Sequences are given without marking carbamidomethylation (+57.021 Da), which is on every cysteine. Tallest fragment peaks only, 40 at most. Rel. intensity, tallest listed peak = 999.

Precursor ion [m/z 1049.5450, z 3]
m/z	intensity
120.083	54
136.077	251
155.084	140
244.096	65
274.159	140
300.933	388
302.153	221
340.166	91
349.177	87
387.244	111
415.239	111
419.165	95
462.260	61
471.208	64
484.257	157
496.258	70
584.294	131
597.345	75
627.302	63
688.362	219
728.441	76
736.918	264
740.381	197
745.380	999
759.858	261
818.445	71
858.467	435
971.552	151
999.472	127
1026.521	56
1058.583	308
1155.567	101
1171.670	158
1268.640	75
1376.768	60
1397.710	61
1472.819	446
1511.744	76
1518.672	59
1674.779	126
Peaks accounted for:
120.08 → immonium F
136.08 → immonium Y
155.08 → PG internal
244.10 → EN internal
302.15 → PGF internal
340.17 → PGGQ internal
349.18 → y3
415.24 → PGFL internal
462.26 → y4
471.21 → PGGQM internal
496.26 → b6
584.29 → PGGQMI internal
627.30 → b7
688.36 → y6
736.92 → y14++
740.38 → b8
745.38 → y7
818.45 → y15++
858.47 → y8
971.55 → y9
1026.52 → b11
1058.58 → y10
1155.57 → b12
1171.67 → y11
1268.64 → b13
1397.71 → b14
1472.82 → y14
1511.74 → b15
1674.78 → b16
Best hit: GVPGGQMINTAEIENYPGFLSILGPELSDK (very high)
PTMs: none
Formula: C140H220N34O46S
Calculated mass: 3145.5642 Da
Precursor mass error: +15.6 ppm
Bonds covered: 17 of 29
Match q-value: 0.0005
Observed mass: 3145.613 Da

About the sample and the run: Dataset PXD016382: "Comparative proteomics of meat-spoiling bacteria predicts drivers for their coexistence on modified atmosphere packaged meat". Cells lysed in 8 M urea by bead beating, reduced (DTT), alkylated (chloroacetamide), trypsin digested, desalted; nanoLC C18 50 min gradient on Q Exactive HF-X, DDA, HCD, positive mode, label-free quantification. The sample: material: bacterial cells; medium: meat simulation medium; time: exponential growth phase. The digestion used trypsin. Acquired on Q Exactive HF-X with HCD.